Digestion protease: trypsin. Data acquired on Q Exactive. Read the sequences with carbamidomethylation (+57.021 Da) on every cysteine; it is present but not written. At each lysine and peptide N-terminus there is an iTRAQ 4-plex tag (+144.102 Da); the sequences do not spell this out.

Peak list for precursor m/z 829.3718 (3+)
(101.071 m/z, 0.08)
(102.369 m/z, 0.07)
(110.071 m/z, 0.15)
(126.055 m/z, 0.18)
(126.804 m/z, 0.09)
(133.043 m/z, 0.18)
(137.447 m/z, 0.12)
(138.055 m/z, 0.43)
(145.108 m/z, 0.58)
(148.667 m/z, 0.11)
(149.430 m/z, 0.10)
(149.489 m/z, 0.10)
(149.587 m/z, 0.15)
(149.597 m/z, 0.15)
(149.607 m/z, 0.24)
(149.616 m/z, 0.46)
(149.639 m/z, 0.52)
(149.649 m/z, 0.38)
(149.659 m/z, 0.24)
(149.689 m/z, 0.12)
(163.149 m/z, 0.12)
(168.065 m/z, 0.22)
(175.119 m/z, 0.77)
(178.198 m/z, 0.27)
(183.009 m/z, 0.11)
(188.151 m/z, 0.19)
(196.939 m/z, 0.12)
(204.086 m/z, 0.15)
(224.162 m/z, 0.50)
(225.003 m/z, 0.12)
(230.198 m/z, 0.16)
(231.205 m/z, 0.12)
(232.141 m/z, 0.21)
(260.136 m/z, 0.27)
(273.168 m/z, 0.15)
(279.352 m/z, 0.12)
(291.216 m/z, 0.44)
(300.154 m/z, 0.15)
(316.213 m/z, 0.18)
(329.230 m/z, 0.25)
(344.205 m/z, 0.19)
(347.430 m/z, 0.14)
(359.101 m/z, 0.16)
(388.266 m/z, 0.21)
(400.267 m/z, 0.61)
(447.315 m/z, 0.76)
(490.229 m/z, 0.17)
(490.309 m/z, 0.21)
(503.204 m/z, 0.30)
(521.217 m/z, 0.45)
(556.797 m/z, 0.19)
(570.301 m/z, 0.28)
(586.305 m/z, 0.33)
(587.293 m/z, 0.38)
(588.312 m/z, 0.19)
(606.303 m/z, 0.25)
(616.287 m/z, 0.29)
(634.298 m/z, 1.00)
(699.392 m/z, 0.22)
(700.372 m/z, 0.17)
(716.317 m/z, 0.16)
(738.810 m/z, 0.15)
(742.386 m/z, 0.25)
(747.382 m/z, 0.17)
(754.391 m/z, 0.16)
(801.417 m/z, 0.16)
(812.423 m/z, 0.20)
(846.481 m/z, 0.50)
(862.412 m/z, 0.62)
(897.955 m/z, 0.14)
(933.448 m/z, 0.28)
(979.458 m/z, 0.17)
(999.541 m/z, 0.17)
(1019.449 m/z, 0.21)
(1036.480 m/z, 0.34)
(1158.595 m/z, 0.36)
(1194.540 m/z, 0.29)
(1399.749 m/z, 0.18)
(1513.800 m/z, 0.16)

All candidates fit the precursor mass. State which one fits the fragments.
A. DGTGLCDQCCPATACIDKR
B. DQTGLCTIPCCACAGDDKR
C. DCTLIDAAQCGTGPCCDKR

Answer: C
Matched b and y fragment ions: 5 for A, 5 for B and 13 for C.

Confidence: 99%
Peak labels:
101.071  Imm-Q
133.043  Imm-C(cam)
145.108  intact tag
175.119  y1
224.162  y2^2+
232.141  a1
260.136  b1
300.154  IDA internal
447.315  y2
490.229  y6^2+
503.204  b3-18
521.217  b3
606.303  a4
616.287  b4-18
634.298  b4
747.382  b5
862.412  b6
933.448  b7
979.458  y6
1019.449  y7-17
1036.480  y7
1194.540  y9